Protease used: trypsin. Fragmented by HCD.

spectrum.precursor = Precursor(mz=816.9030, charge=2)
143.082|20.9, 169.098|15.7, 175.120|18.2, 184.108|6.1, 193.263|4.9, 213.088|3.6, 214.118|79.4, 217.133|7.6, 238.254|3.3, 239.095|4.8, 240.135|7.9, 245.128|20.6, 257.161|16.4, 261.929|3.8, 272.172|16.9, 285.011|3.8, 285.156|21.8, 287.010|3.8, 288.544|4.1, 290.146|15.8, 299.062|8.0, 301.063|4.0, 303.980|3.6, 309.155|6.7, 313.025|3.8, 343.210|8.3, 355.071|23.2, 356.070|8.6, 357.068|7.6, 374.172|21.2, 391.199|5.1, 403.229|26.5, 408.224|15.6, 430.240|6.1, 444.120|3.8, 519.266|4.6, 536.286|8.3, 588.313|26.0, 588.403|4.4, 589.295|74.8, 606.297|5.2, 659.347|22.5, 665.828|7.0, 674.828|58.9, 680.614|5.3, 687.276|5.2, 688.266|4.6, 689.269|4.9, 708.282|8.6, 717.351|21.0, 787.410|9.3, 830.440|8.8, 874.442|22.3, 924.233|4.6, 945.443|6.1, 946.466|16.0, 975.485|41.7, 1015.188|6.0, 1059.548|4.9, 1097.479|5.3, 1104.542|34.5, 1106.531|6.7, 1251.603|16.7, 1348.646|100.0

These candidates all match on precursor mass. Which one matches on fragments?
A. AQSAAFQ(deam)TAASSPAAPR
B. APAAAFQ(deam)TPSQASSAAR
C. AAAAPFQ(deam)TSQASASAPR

The answer is C, AAAAPFQ(deam)TSQASASAPR.

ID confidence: 0.99
Peak labels:
143.082 b2
169.098 int(AP)
175.120 y1
214.118 b3
217.133 int(PF-CO)
240.135 int(AAP)
245.128 int(PF)
257.161 a4
272.172 y2
285.156 b4
343.210 y3
374.172 int(PFQ(deam))
430.240 y4
588.313 y6
659.347 y7
665.828 y13-H2O++
674.828 y13++
787.410 y8
874.442 y9
975.485 y10
1104.542 y11
1251.603 y12
1348.646 y13